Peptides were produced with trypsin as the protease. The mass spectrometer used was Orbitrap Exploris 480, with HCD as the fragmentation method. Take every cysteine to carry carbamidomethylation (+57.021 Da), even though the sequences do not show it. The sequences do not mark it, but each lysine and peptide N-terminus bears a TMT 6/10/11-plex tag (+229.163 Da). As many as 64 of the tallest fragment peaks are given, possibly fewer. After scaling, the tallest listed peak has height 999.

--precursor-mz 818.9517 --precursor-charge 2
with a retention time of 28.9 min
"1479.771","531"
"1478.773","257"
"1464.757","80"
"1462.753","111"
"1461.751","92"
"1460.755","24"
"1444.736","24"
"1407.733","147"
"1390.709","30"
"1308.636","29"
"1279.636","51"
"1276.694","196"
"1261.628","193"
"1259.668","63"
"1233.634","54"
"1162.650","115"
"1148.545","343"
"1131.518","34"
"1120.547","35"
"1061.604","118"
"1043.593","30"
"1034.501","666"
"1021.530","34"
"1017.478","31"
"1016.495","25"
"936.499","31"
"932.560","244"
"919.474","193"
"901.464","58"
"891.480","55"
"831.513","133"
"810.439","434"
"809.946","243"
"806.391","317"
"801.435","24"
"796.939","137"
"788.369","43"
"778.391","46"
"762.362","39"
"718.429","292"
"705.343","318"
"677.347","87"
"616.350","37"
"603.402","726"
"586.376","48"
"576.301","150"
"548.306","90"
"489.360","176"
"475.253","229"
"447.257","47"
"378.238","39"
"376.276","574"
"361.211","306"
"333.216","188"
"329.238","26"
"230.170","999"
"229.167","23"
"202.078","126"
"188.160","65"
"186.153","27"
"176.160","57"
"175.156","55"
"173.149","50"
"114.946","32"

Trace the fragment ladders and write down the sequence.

For the precursor at m/z 818.9517 in charge state 2+, the neutral mass is 1635.889 Da.

Starting from water plus a proton (19.018), the y series reads from the C-terminus:
y1 376.276: +357.258 = K(+229.16)
y2 489.360: +113.084 = L/I
y3 603.402: +114.042 = N
y4 718.429: +115.027 = D
y5 831.513: +113.084 = L/I
y6 932.560: +101.047 = T
y7 1061.604: +129.044 = E
y8 1162.650: +101.046 = T
y9 1276.694: +114.044 = N
From: last y ion; to: whole peptide (MH+); difference: 360.20 = M with the terminal +229.16

b series, N-terminal end first, starting from the mass of a proton (1.007):
b1 361.211: +360.204 = M with the terminal +229.16
b2 475.253: +114.042 = N
b3 576.301: +101.048 = T
b4 705.343: +129.042 = E
b5 806.391: +101.048 = T
b6 919.474: +113.083 = L/I
b7 1034.501: +115.027 = D
b8 1148.545: +114.044 = N
b9 1261.628: +113.083 = L/I
Whole peptide (MH+, less water) minus the last b ion: 357.26 = K(+229.16)

The matched peptide reads MNTETIDNIK and has a calculated mass of 1635.891 Da. The mass differences alone cannot distinguish L from I.

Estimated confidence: near certain
Peak labels:
| m/z | ion |
|---|---|
| 376.276 | y1 |
| 489.360 | y2 |
| 603.402 | y3 |
| 718.429 | y4 |
| 831.513 | y5 |
| 932.560 | y6 |
| 1061.604 | y7 |
| 1162.650 | y8 |
| 1276.694 | y9 |
| 361.211 | b1 |
| 475.253 | b2 |
| 576.301 | b3 |
| 705.343 | b4 |
| 806.391 | b5 |
| 919.474 | b6 |
| 1034.501 | b7 |
| 1148.545 | b8 |
| 1261.628 | b9 |
| 586.376 | y3-NH3 |
| 1043.593 | y7-H2O |
| 1259.668 | y9-NH3 |
| 901.464 | b6-H2O |
| 1016.495 | b7-H2O |
| 1017.478 | b7-NH3 |
| 1131.518 | b8-NH3 |
| 333.216 | a1 |
| 447.257 | a2 |
| 548.306 | a3 |
| 677.347 | a4 |
| 778.391 | a5 |
| 891.480 | a6 |
| 1120.547 | a8 |
| 1233.634 | a9 |
| 809.946 | precursor-H2O++ |
| 810.439 | precursor-NH3++ |
| 230.170 | whole tag |